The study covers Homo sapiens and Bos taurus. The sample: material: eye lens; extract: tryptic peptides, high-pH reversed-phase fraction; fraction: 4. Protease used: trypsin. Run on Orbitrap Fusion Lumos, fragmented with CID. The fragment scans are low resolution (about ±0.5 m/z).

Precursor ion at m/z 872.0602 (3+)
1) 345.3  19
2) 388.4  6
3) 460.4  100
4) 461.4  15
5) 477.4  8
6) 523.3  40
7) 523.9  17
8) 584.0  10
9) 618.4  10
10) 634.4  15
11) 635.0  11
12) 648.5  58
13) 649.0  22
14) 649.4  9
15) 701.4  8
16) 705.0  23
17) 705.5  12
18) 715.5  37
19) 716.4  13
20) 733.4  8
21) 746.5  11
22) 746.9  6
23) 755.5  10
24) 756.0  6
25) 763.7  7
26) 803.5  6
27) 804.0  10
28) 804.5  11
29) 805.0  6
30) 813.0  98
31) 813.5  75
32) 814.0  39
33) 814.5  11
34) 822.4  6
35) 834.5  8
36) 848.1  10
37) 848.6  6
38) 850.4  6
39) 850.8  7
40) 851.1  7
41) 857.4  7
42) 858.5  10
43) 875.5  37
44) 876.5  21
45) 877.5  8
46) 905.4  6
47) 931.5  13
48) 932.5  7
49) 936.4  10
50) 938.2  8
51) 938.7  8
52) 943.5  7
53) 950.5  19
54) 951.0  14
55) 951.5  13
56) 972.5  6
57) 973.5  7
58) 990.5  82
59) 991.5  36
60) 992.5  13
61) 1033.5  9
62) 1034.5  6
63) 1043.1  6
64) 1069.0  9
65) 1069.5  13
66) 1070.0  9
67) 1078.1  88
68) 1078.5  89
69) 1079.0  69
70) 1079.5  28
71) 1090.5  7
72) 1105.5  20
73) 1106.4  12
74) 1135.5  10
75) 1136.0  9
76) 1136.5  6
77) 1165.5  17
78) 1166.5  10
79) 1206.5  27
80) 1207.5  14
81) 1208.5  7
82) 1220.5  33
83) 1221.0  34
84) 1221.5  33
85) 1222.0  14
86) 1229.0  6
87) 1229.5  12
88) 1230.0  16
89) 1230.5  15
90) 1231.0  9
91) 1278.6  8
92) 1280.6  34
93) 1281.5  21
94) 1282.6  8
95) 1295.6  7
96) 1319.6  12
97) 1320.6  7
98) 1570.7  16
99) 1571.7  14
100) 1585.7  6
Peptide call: (tmt)-DDFRGQMSEITDDC(cam)PSLQDR
Confidence: secure
Modified residues: a TMT 6/10/11-plex tag on the N-terminus and carbamidomethylation on C14 | Calculated mass: 2613.1638 Da | Precursor error: -1.9 ppm | Explained intensity: 49% | Cleavages seen: 11 of 19 | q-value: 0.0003 | Measured neutral mass: 2613.159 Da | Residues whose order the peaks leave open: F3-S8, S16-D19
Marked peaks: b2+ = 460.4 | b12++ = 813.0 | y18++ = 1078.1 | y8+ = 990.5 | b9++ = 648.5 | y6+ = 715.5 | y7+ = 875.5 | y8+ isotope = 991.5 | b19++ = 1221.0 | y10+ = 1206.5 | b10++ = 705.0 | y7+ isotope = 876.5 | y9+ = 1105.5 | b14++ = 950.5 | b1+ = 345.3 | b2+ isotope = 461.4 | y10+ isotope = 1207.5 | y6+ isotope = 716.4 | b6-NH3+ = 931.5 | y11+ = 1319.6 | y9+ isotope = 1106.4 | b4-NH3+ or b11-H2O++ = 746.5 | y5+ = 618.4 | b11++ = 755.5 | b8++ = 584.0 | y7-NH3+ = 858.5 | y19++ = 1135.5 | b12-H2O++ = 804.0 | b16-H2O++ = 1033.5 | y18-H2O++ = 1069.0 | b9-NH3+ = 1278.6 | b9+ = 1295.6 | y11+ isotope = 1320.6 | b6-NH3+ isotope = 932.5 | y8-NH3+ = 973.5 | y7-H2O+ = 857.4 | b5-NH3+ = 803.5 | y8-H2O+ = 972.5